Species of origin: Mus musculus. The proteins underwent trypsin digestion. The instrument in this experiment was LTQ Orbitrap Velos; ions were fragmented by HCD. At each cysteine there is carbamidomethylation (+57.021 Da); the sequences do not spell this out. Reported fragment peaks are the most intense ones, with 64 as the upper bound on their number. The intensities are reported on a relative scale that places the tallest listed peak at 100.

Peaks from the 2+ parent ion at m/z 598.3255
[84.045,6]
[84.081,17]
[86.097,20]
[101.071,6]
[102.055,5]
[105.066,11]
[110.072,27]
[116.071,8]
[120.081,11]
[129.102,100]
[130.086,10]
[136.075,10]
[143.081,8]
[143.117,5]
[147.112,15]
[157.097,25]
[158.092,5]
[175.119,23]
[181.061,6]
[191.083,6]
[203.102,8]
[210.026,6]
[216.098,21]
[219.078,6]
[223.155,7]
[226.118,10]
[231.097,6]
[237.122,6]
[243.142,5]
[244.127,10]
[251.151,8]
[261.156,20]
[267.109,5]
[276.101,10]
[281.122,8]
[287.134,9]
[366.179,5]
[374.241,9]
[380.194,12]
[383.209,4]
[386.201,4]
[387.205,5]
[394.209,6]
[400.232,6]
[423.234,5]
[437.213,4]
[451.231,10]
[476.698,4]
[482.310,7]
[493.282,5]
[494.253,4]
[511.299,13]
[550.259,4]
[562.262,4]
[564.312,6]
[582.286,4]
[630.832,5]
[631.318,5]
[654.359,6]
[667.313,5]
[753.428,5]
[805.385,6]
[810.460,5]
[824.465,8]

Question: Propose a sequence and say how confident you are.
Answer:
1. GVSQAVE[Methyl]HINK: 90%

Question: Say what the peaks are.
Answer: 129.102 a2; 110.072 H immonium; 157.097 b2; 216.098 int(SQ); 261.156 y2; 86.097 L/I immonium; 84.081 K-NH3 immonium; 147.112 y1; 511.299 y4; 380.194 int(VE[Methyl]H); 130.086 y1-NH3; 244.127 b3; 226.118 b3-H2O; 451.231 int(AVE[Methyl]H); 287.134 int(SQA); 374.241 y3; 251.151 int(HI); 824.465 y7; 223.155 int(HI-CO); 394.209 int(E[Methyl]HI); 101.071 Q immonium; 654.359 y5; 805.385 b8-NH3; 84.045 Q-NH3 immonium; 753.428 y6; 386.201 int(VSQA)

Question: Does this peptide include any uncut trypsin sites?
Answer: Zero.